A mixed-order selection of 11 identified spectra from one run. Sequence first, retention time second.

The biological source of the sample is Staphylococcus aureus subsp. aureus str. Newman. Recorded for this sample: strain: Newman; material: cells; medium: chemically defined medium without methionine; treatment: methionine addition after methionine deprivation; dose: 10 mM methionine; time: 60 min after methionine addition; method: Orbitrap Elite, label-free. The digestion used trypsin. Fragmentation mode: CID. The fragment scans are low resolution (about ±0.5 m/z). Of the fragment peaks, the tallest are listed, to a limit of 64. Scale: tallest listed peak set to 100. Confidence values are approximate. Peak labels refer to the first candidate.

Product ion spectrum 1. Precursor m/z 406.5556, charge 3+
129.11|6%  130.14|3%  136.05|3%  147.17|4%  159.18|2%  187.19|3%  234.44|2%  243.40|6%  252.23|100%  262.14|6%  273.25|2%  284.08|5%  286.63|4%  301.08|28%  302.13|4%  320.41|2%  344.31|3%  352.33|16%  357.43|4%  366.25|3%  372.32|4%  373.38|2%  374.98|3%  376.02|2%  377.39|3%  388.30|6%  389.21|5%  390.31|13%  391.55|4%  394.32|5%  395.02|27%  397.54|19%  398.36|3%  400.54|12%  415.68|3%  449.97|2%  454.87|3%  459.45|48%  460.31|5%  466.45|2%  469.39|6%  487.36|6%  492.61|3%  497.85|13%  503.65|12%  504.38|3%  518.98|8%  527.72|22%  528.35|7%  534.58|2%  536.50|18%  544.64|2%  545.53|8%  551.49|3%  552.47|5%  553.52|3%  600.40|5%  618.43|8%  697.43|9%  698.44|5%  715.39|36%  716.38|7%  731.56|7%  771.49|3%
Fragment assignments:
y1	147.17
y2	262.14
y3	390.31
y4 2+	252.23
y5	618.43
y6	731.56
y8 2+	459.45
b3	388.30
b4	487.36
b5	600.40
b6	715.39
b9 2+	536.50
y3-H2O	372.32
y9-H2O 2+	518.98
b6-H2O	697.43
a2	273.25
b6 iso1	716.38
Leading candidate: YHSVLDLKDK (prob. 0.99)
Recorded at 33.2 min

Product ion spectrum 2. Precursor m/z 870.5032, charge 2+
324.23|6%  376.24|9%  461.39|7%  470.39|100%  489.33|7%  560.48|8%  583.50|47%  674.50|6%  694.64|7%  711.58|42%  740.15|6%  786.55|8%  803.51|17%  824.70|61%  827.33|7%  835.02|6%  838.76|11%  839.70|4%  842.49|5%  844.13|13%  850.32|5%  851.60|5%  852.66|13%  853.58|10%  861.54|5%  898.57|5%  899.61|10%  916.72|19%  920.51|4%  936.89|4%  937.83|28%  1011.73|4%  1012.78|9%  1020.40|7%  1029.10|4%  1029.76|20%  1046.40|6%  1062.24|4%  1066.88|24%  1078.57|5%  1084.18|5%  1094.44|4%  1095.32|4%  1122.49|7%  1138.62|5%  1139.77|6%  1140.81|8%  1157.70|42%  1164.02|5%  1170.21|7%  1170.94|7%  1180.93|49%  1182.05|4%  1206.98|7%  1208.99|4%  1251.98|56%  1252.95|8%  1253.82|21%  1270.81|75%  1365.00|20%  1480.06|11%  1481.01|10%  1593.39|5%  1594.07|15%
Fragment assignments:
y4	470.39
y5	583.50
y6	711.58
y7	824.70
y8	937.83
y9	1066.88
y10	1180.93
y11	1251.98
y12	1365.00
y13	1480.06
b3	376.24
b4	489.33
b5	560.48
b6	674.50
b7	803.51
b8	916.72
b9	1029.76
b10	1157.70
b11	1270.81
b13	1481.01
b14	1594.07
y6-NH3	694.64
b7-NH3	786.55
b8-H2O	898.57
b8-NH3	899.61
b9-H2O	1011.73
b9-NH3	1012.78
b10-H2O	1139.77
b10-NH3	1140.81
b11-NH3	1253.82
a4	461.39
y10 iso1	1182.05
y11 iso1	1252.95
Leading candidate: M[Oxidation]LDIANEILQLPLLK (prob. 0.99)
Recorded at 148.4 min

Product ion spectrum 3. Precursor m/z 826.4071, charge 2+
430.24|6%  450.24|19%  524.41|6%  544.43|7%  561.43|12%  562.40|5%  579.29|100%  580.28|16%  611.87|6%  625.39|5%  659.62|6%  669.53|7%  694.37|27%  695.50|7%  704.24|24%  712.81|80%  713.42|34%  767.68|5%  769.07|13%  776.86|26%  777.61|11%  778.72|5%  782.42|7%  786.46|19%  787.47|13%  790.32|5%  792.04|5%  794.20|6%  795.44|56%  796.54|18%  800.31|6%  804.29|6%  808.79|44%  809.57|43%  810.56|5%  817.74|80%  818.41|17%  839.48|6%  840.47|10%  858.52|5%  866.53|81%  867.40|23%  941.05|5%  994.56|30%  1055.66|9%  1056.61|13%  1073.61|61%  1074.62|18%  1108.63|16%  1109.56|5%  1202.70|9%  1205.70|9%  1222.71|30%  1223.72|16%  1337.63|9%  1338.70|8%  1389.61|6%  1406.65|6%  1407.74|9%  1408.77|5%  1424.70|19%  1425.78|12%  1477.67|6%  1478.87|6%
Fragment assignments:
y3	450.24
y4	579.29
y5	694.37
y6	795.44
y7	866.53
y8	994.56
y9	1108.63
y10	1222.71
y10 2+	611.87
y11	1337.63
y11 2+	669.53
y12	1424.70
y12 2+	712.81
y13 2+	776.86
b4	430.24
b5	544.43
b7	786.46
b10	1073.61
b11	1202.70
b13	1477.67
y4-H2O	561.43
y10-NH3	1205.70
y12-H2O	1406.65
y12-NH3	1407.74
b8-H2O	839.48
b8-NH3	840.47
b10-H2O	1055.66
b10-NH3	1056.61
prec-H2O 2+	817.74
y4 iso1	580.28
y5 iso1	695.50
y6 iso1	796.54
y7 iso1	867.40
b10 iso1	1074.62
y9 iso1	1109.56
y10 iso1	1223.72
y11 iso1	1338.70
y12-NH3 iso1	1408.77
y12 iso1	1425.78
b13 iso1	1478.87
Leading candidate: VKSDNNKATDEFQR (prob. 0.99)
Recorded at 13.1 min

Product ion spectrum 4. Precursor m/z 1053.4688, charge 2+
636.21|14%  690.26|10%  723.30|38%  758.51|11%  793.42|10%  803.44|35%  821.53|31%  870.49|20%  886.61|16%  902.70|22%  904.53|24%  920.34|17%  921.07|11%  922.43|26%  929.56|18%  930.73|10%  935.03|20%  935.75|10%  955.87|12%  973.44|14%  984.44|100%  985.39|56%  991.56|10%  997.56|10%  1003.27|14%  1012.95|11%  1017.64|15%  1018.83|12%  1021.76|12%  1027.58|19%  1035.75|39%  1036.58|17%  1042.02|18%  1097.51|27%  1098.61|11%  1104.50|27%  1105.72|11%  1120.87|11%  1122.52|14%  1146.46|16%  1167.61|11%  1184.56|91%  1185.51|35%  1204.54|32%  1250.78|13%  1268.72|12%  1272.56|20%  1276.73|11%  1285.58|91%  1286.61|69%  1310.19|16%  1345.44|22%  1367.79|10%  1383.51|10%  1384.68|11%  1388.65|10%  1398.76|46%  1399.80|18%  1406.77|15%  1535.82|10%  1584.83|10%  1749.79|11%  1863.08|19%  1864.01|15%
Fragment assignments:
y5	636.21
y6	723.30
y7	870.49
y8	984.44
y9	1097.51
y10	1184.56
y11	1285.58
y12	1398.76
y13	1584.83
y16 2+	929.56
y17 2+	1003.27
b7	821.53
b8	922.43
b10	1122.52
b6-H2O	690.26
b7-H2O	803.44
b8-H2O	904.53
b9-H2O	991.56
b10-H2O	1104.50
a7	793.42
y8 iso1	985.39
y9 iso1	1098.61
y10 iso1	1185.51
y11 iso1	1286.61
y12 iso1	1399.80
Leading candidate: TFASDWLTSLNM[Oxidation]SSENMR (prob. 0.99)
Recorded at 123.6 min

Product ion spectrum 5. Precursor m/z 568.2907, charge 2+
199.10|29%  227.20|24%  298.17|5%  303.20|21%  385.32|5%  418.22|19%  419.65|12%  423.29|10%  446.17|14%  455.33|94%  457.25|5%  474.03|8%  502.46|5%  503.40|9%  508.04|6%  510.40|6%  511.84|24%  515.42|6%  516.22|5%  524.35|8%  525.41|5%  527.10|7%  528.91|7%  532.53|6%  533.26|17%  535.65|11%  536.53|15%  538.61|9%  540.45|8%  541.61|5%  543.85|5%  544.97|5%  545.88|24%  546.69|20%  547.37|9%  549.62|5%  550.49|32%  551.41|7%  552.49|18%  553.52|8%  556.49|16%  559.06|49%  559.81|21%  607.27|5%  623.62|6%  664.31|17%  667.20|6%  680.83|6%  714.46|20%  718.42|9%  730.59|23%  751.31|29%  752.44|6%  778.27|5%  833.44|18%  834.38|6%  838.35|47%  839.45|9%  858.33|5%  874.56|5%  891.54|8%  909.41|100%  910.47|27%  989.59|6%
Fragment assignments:
y2	303.20
y3	418.22
y4	533.26
y5	664.31
y6	751.31
y7	838.35
y7 2+	419.65
y8	909.41
y8 2+	455.33
y9 2+	511.84
b2	227.20
b3	298.17
b4	385.32
b7	718.42
b8	833.44
b9	989.59
a2	199.10
prec-H2O 2+	559.06
y6 iso1	752.44
b8 iso1	834.38
y7 iso1	839.45
y8 iso1	910.47
Leading candidate: LIASSMDDRK (prob. 0.99)
Recorded at 18.9 min

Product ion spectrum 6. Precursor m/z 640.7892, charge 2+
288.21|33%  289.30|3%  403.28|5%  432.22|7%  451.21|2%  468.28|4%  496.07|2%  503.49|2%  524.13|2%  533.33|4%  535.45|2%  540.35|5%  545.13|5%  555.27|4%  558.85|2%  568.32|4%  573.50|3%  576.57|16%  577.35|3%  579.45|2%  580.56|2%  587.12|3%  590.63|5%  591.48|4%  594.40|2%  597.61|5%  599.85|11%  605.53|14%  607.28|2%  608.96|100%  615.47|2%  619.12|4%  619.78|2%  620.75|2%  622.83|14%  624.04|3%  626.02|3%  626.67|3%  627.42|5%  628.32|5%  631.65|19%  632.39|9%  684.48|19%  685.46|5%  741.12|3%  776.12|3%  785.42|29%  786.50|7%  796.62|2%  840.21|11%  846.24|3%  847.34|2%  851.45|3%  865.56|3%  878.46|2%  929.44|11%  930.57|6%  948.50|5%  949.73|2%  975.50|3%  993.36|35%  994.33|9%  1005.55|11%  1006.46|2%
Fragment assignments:
y2	288.21
y3	403.28
y4	540.35
y5	627.42
y6	684.48
y7	785.42
y8	948.50
y9	1005.55
y11 2+	605.53
b9	878.46
b10	993.36
b10-H2O	975.50
a5	468.28
prec-H2O 2+	631.65
y6 iso1	685.46
y7 iso1	786.50
b10 iso1	994.33
y9 iso1	1006.46
Leading candidate: AGM[Oxidation]GYTGSHDLR (prob. 0.99)
Recorded at 14.4 min

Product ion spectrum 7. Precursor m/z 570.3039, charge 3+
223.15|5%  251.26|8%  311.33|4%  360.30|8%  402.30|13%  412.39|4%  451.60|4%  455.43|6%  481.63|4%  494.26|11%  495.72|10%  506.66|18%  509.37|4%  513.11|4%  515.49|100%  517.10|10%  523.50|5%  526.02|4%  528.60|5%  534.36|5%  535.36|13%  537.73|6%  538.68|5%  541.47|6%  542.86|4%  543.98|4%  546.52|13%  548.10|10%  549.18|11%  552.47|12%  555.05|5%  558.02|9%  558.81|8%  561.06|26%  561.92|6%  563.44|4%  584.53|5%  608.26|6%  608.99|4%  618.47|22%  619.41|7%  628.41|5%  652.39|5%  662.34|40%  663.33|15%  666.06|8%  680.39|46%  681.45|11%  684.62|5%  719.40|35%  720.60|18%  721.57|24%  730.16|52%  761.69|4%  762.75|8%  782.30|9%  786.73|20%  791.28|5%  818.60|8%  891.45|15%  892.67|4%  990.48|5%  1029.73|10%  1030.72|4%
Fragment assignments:
y3	402.30
y5	618.47
y6	719.40
y6 2+	360.30
y7	818.60
y9	1029.73
y9 2+	515.49
y11 2+	608.26
y12 2+	666.06
y13 2+	730.16
y14 2+	786.73
b2	251.26
b4	494.26
b6	680.39
b8	891.45
b9	990.48
b9 2+	495.72
b10 2+	546.52
b14 2+	782.30
b6-H2O	662.34
a2	223.15
a6	652.39
y5 iso1	619.41
b6 iso1	681.45
y9 iso1	1030.72
Leading candidate: HIQDSVPNVTTDVRK (prob. 0.99)
Recorded at 39.1 min

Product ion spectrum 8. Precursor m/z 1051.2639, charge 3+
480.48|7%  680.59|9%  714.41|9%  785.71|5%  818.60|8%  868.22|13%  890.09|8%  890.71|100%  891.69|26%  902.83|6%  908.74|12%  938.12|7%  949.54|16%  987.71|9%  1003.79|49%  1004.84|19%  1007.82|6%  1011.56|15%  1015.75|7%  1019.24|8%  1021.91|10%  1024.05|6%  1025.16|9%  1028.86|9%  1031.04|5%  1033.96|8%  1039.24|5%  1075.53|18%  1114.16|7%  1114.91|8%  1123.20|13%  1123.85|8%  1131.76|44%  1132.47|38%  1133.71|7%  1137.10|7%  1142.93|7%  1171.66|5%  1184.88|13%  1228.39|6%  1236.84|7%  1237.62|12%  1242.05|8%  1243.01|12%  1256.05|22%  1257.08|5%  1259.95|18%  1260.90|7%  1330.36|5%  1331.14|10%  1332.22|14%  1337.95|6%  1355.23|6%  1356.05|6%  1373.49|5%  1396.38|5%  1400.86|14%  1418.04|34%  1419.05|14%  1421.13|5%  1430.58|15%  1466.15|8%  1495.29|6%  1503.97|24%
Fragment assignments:
y6	680.59
y8	890.71
y9	1003.79
y10	1131.76
y11	1259.95
y13	1418.04
y18 2+	949.54
b8	908.74
b9	1021.91
b10	1184.88
b11	1256.05
b13	1466.15
b15 2+	818.60
b16 2+	868.22
b19 2+	1011.56
b20 2+	1075.53
b23 2+	1236.84
b25 2+	1337.95
b26 2+	1373.49
y13-NH3	1400.86
b17-H2O 2+	902.83
b27-H2O 2+	1421.13
b11 iso1	1257.08
y11 iso1	1260.90
y13 iso1	1419.05
Leading candidate: INDQKPVLLYAPIGLVSAQQLPLSDALFK (prob. 0.99)
Recorded at 146.8 min

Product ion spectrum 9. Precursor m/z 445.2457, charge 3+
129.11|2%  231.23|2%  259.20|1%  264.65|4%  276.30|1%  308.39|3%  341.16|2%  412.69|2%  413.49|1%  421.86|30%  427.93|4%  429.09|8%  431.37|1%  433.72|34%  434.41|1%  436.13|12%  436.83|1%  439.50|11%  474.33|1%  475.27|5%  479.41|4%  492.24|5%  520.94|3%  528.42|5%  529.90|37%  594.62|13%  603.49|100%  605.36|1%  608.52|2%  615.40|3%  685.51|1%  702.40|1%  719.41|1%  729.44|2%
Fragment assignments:
y4	528.42
y4 2+	264.65
y5	615.40
y5 2+	308.39
y6	729.44
y7 2+	421.86
y8 2+	479.41
y9 2+	529.90
y10 2+	603.49
b4	492.24
b5	605.36
b6	719.41
y9-H2O 2+	520.94
y10-H2O 2+	594.62
b4-NH3	475.27
prec-H2O 3+	439.50
Leading candidate: KFTDLNSPQKR (prob. 0.99)
Recorded at 15.3 min

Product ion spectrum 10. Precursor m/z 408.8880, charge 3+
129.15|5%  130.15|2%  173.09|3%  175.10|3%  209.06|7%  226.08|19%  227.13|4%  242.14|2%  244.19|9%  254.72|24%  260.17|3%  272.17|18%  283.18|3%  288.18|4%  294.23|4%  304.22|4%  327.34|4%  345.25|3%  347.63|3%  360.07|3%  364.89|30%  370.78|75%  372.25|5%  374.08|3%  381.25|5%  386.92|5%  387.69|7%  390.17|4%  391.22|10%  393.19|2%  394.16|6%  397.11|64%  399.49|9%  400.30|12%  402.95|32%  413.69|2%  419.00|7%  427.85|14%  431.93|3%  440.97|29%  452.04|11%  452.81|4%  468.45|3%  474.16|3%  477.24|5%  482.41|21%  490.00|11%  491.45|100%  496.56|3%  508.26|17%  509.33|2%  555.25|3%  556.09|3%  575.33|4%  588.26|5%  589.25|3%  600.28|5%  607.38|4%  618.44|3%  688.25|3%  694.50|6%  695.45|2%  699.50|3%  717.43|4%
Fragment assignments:
y1	175.10
y2	272.17
y4	508.26
y4 2+	254.72
y5	607.38
y6	694.50
y7 2+	440.97
y8 2+	491.45
y9 3+	370.78
b2	244.19
b3	345.25
b6	717.43
b7 2+	427.85
y8-H2O 2+	482.41
b2-H2O	226.08
prec-H2O 3+	402.95
y4 iso1	509.33
y6 iso1	695.45
Leading candidate: DKTWSVHVPR (prob. 0.99)
Recorded at 33.0 min

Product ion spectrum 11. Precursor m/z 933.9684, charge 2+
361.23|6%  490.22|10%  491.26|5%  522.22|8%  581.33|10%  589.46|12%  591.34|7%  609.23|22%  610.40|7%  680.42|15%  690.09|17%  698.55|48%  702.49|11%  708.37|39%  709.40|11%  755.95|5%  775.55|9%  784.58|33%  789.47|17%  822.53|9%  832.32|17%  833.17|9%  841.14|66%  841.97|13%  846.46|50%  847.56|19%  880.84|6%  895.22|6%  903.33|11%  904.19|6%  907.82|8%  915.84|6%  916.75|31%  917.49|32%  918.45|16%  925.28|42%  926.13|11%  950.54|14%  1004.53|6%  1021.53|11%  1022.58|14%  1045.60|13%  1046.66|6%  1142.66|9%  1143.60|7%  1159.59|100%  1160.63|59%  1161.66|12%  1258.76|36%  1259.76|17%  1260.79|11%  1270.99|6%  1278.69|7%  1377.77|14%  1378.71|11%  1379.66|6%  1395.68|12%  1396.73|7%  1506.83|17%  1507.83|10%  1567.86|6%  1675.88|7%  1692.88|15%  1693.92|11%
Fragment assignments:
y3	361.23
y4	490.22
y5	589.46
y6	702.49
y7	789.47
y8	846.46
y9	917.49
y10	1045.60
y11	1159.59
y12	1258.76
y13	1395.68
y13 2+	698.55
y14 2+	755.95
y15	1567.86
y15 2+	784.58
y16 2+	841.14
b6	609.23
b7	708.37
b8	822.53
b9	950.54
b10	1021.53
b13	1278.69
b14	1377.77
b15	1506.83
b17	1692.88
y11-NH3	1142.66
y15-H2O 2+	775.55
b6-H2O	591.34
b10-NH3	1004.53
b17-NH3	1675.88
a6	581.33
a7	680.42
prec-H2O 2+	925.28
b6 iso1	610.40
b7 iso1	709.40
y8 iso1	847.56
y9 iso1	918.45
y10 iso1	1046.66
y11-NH3 iso1	1143.60
y11 iso1	1160.63
y12 iso1	1259.76
y13 iso1	1396.73
b15 iso1	1507.83
b17 iso1	1693.92
Leading candidate: SVLGDHVNQAGSLVEADR (prob. 0.99)
Recorded at 65.8 min